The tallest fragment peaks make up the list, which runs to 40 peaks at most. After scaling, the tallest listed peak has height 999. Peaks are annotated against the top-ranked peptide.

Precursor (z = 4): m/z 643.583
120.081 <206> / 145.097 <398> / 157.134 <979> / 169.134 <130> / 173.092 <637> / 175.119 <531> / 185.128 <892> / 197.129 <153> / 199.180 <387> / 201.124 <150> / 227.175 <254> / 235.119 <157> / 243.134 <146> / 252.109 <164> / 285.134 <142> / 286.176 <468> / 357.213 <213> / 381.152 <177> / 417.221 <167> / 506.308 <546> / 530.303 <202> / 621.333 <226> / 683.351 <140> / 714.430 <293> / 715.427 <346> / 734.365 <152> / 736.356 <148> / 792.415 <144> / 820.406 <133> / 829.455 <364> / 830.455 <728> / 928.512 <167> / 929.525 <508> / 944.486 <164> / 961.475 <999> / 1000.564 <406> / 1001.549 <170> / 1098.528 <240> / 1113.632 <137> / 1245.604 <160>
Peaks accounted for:
y1 +R 175.12
y4 +FAL 506.31
y5 +D 621.33
y6 +D 736.36
y8 +PQ 961.48
y9 +H 1098.53
y10 +F 1245.60
b2 +IA 185.13
a2 157.13
internal ENH 381.15
internal PVTTHF 683.35
imm. F 120.08
First choice: IAIIENHPVTTHFHPQDDFALR (highly likely, 90%)
Elemental formula: C117H175N33O33
Theoretical neutral mass: 2570.3030 Da
Intensity explained: 41%
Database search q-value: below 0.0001
Source protein: Monooxygenase (visC, B4F0P0)
Organism: Proteus mirabilis
Neutral mass: 2570.303 Da
Residues whose order the peaks leave open: I1-A2, I3-H12, P15-Q16, F19-L21

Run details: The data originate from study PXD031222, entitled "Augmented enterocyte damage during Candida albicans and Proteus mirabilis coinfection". The study covers Candida albicans and Proteus mirabilis HI4320. enzyme=trypsin. The instrument was Q Exactive HF.